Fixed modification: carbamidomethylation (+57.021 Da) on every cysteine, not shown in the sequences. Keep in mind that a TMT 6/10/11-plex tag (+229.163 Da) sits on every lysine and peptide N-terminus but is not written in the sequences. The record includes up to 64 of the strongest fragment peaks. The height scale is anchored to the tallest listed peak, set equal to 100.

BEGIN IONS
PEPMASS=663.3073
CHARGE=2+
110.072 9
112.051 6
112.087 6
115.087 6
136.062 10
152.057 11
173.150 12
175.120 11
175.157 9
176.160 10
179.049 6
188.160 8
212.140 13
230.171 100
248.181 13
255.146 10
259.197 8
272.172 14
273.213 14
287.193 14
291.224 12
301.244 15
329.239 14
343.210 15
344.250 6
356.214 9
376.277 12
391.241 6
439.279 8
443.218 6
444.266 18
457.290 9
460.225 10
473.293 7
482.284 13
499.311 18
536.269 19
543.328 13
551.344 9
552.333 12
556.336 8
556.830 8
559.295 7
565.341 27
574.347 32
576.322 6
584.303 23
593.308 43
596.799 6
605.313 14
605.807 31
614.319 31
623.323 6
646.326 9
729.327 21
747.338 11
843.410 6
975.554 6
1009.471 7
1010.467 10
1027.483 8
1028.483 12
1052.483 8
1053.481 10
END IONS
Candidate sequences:
1) GS(ph)EEDRAPR, probability 0.99
Formula: C47[13C]4H86N16[15N]O22P; Calculated monoisotopic mass: 1324.5975 Da; Matched intensity: 28%; Bonds covered: 5 of 8; Protein match: Secretogranin-1 (Chgb, P16014); Protein's organism: Mus musculus; Precursor neutral mass: 1324.600 Da; Order not fixed by the main ion series: S2-D5
Assignments: 175.120 y1, 272.172 y2, 343.210 y3, 499.311 y4, 287.193 b1, 255.146 y2-NH3, 482.284 y4-NH3, 356.214 b2-H3PO4, 729.327 b5-H3PO4, 443.218 b6-H3PO4^2, 259.197 a1, 112.087 R-NH3 immonium, 230.171 tag ion

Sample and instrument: The sample was prepared from Mus musculus. The sample: strain: C57BL/6J; material: pancreatic islets.